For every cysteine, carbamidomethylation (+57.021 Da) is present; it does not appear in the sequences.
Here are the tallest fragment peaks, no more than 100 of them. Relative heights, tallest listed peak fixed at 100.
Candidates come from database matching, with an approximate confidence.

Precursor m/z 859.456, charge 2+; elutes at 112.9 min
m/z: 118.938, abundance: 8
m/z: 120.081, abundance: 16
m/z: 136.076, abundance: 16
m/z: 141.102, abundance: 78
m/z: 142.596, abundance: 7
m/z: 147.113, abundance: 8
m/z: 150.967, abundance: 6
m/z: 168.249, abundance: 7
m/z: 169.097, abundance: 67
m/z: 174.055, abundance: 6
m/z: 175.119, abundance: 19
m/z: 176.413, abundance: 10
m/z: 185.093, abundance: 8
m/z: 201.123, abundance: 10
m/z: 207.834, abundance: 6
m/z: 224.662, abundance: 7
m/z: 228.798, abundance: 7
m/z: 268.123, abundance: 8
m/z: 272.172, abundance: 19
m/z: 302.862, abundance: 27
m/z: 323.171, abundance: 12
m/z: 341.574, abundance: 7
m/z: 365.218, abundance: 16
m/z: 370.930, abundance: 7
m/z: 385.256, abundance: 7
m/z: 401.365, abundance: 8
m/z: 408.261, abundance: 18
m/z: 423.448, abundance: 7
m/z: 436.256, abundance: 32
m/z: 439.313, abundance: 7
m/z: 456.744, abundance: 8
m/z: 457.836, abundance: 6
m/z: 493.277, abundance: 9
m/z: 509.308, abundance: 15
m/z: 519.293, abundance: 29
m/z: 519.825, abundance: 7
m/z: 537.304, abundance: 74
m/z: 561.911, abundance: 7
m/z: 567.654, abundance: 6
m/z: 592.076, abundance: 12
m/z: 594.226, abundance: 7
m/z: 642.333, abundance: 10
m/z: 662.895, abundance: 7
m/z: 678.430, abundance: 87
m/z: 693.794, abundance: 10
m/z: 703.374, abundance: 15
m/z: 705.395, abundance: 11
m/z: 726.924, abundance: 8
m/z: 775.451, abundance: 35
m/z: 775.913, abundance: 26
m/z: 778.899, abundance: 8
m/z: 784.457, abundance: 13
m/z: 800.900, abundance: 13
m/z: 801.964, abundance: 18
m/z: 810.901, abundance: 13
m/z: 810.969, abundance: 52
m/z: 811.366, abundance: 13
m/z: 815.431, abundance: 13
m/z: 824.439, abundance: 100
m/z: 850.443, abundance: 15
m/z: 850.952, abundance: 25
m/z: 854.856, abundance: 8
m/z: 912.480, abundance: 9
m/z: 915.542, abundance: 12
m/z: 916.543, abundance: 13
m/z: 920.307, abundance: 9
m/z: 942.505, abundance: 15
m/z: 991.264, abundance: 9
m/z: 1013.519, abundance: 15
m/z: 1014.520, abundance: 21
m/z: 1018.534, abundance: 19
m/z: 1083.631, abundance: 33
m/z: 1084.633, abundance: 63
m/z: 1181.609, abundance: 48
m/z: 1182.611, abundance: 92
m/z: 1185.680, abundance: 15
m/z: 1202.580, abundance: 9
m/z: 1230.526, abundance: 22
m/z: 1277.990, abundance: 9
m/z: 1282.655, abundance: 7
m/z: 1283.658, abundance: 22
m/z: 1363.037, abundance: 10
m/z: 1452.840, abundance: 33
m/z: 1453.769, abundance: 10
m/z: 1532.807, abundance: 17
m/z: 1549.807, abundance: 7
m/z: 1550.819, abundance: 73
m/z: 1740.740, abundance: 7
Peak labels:
y6: 678.430
a2: 141.102
b6: 537.304
b2: 169.097
y11: 1181.609
y11-H3PO4: 1083.631
b5: 436.256
b6-H2O: 519.293
parent-H2O²⁺ iso1: 850.952
y1: 175.119
y2: 272.172
a5: 408.261
int(PPGL): 365.218
b11-H3PO4: 942.505
a6: 509.308
parent-H2O²⁺: 850.443
y9: 1013.519
y16-NH3²⁺: 815.431
y9-H3PO4 iso1: 916.543
y9-H3PO4: 915.542
b4: 323.171
b8: 705.395
y12: 1282.655
y3: 385.256
y15: 1549.807
Sequence: APPGLTPAPAS[+79.9663]PPVLPR (confidence 98%)
Molecular formula: C76H125N20O23P | Intensity explained: 40% | Backbone bonds with an ion: 9 of 16 | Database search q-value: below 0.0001 | Source protein: Apical junction component 1 homolog (AJM1, C9J069) | Protein positions: 99-115 | Protein's organism: Homo sapiens | Measured neutral mass: 1716.897 Da | Stretches of unproven order: A1-P2, P3-G4, P7-A8, P9-S11, P12-V14

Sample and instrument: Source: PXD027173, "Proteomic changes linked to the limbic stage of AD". The biological material was derived from Homo sapiens. Recorded for this sample: material: brain tissue, entorhinal cortex; clinical group: Alzheimer's disease (Braak stage III-IV); extract: Fe(III)-IMAC phosphopeptide enrichment. Proteolytic enzyme: trypsin. Note that the data were acquired on Q Exactive HF with HCD fragmentation.